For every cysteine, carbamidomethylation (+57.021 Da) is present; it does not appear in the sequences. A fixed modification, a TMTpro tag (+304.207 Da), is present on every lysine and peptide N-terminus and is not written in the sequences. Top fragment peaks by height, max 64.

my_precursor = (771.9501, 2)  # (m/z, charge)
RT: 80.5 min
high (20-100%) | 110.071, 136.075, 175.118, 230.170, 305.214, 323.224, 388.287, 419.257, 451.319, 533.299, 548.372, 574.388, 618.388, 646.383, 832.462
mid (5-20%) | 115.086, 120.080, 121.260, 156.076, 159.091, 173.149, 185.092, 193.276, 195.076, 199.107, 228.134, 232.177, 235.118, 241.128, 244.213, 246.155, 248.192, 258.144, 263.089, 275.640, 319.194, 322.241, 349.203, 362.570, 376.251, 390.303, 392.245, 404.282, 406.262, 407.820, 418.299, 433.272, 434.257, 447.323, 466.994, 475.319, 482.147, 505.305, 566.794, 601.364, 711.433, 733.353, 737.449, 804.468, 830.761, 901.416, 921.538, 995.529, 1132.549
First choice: NNIWYPK [98%]
Molecular formula: C61[13C]14H113N13[15N]4O17; Calculated mass: 1541.8851 Da; Share of listed intensity explained: 50%; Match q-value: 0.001; Neutral mass: 1541.886 Da; Residues whose order the peaks leave open: none
What each peak is:
136.075  Imm-Y
159.091  Imm-W
228.134  int. NI
305.214  intact tag
419.257  b1
451.319  y1
505.305  a2
533.299  b2
548.372  y2
618.388  a3
646.383  b3
711.433  y3
804.468  a4
832.462  b4
995.529  b5

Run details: In terms of species, the sample is from Mus musculus. Peptides were produced with trypsin as the protease. Instrument = Orbitrap Fusion Lumos.